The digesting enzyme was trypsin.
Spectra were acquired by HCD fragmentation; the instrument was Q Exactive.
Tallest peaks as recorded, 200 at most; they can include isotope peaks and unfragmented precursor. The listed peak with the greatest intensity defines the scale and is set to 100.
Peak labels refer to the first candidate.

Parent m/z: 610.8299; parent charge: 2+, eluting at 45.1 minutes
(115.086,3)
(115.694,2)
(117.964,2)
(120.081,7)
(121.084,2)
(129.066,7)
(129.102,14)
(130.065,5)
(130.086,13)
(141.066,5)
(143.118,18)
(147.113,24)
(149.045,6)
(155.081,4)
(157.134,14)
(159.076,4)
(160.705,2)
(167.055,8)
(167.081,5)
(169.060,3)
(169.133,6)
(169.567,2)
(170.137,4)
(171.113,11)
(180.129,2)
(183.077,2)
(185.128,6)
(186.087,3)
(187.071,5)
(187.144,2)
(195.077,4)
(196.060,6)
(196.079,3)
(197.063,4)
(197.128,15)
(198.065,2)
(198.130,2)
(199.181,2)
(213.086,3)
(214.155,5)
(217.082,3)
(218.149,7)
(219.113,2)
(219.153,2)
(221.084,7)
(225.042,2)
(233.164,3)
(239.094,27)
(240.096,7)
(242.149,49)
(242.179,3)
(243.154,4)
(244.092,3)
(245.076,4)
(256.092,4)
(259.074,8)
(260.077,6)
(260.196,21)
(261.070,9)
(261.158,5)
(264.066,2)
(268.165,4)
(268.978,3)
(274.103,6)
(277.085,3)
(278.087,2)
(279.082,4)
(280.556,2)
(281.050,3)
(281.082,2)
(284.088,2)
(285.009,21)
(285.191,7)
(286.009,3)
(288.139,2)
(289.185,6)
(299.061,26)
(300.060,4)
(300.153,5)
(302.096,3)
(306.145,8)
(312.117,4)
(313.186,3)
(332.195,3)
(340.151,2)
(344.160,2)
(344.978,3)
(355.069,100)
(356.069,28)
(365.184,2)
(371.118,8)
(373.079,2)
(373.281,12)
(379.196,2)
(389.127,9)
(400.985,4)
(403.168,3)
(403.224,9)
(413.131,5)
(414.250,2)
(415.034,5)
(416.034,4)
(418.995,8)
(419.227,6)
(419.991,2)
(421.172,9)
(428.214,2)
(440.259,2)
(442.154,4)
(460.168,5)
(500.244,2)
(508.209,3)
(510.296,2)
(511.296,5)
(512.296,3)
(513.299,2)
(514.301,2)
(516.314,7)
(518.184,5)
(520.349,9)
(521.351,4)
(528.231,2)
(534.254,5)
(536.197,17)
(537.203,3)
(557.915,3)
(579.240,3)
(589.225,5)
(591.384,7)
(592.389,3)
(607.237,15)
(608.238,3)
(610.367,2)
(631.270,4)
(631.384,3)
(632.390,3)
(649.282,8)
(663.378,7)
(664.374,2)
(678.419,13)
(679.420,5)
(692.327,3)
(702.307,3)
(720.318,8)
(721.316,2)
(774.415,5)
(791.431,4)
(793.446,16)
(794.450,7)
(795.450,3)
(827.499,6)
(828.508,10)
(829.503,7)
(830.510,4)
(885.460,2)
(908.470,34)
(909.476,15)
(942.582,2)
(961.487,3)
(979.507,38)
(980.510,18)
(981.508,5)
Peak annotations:
mz,ion
147.113,y1
260.196,y2
373.281,y3
520.349,y4
591.384,y5
678.419,y6
793.446,y7
908.470,y8
979.507,y9
129.066,b2
242.149,b3
313.186,b4
428.214,b5
129.102,y1-H2O
130.086,y1-NH3
214.155,a3
285.191,a4
256.092,internal-DSA-H2O
274.103,internal-DSA
300.153,internal-LAD
302.096,internal-ADD
306.145,internal-SAF
332.195,internal-AFI
389.127,internal-ADDS
419.227,internal-SAFI
421.172,internal-DSAF
120.081,F immonium
243.154,b3 isotope
521.351,y4 isotope
592.389,y5 isotope
679.420,y6 isotope
794.450,y7 isotope
795.450,y7 2nd isotope
909.476,y8 isotope
980.510,y9 isotope
981.508,y9 2nd isotope
Match: AGLADDSAFIIK (near certain)
Elemental formula: C55H89N13O18
Monoisotopic mass: 1219.6449 Da
Share of listed intensity explained: 35%
Bonds covered: 10 of 11
Observed mass: 1219.645 Da
Order not shown by the fragments: A1-G2